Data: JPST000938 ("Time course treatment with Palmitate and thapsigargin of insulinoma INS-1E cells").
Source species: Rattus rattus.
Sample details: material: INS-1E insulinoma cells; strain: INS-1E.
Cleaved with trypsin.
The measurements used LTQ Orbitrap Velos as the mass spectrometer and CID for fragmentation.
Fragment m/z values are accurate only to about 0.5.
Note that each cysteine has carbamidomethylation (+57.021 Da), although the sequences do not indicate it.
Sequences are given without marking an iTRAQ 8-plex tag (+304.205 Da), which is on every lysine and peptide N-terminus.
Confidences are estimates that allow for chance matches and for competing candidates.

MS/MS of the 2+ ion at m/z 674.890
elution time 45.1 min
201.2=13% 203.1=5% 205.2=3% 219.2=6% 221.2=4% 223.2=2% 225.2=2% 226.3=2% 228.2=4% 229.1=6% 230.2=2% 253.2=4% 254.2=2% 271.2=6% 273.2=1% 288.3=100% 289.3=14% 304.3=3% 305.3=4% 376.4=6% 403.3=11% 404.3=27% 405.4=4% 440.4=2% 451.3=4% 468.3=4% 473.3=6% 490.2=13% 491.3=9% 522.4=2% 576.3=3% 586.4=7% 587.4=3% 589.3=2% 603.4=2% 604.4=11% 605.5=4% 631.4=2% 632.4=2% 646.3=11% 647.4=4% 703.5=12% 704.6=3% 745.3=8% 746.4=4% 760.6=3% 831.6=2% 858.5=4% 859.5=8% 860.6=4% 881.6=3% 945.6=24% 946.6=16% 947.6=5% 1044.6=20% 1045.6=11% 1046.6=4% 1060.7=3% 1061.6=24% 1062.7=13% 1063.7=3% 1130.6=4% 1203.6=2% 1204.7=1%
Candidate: VSLVGADDLR
P(correct): 99%
Chemical formula: C51[13C]7H101N16[15N]O19
Share of listed intensity explained: 66%
Protein: Scribble planar cell polarity protein (Scrib, A0ABK0LKA1)
Residues: 1386-1395
Observed mass: 1347.765 Da
Annotated peaks: y2-NH3+ at 271.2, y2+ at 288.3, a1+ at 376.4, y3+ at 403.3, b1+ at 404.3, b1+ M+1 at 405.4, b3-H2O+ at 586.4, b3+ at 604.4, b3+ M+1 at 605.5, y6+ at 646.3, y6+ M+1 at 647.4, b4+ at 703.5, b4+ M+1 at 704.6, b5+ at 760.6, b6+ at 831.6, y8+ at 858.5, y9+ at 945.6, b7+ at 946.6, b7+ M+1 at 947.6, b8-NH3+ at 1044.6, b8-NH3+ M+1 at 1045.6, b8+ at 1061.6, b8+ M+1 at 1062.7